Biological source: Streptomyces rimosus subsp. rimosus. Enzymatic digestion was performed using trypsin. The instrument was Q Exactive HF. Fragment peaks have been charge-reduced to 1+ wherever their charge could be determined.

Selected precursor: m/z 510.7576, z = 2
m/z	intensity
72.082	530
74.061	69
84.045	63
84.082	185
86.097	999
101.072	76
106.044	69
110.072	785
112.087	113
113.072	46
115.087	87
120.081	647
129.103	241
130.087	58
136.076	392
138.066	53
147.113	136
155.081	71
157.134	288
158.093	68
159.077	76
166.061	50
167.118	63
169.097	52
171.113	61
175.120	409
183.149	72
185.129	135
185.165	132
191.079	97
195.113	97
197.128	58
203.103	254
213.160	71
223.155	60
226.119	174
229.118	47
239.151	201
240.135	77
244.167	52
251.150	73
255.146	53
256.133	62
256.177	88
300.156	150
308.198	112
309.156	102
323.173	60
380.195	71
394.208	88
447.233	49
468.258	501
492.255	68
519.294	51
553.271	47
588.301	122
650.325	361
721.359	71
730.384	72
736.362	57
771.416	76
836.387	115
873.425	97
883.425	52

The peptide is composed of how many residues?
The peptide has 10 residues.

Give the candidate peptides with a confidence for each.
ALDAPYSAGR
Probability correct: 99%

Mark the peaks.
L/I immonium 86.097, y1 175.120, Y immonium 136.076, y6 650.325, a2 157.134, b3 300.156, b2 185.129, y8 836.387, R-NH3 immonium 112.087, y7 721.359, y1-NH3 158.093, b2-H2O 167.118, y5 553.271

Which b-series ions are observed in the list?
b2 and b3.

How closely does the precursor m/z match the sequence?
The m/z should be 510.7591 in theory, so the error is -2.9 ppm.

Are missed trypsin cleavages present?
Missed cleavages: none.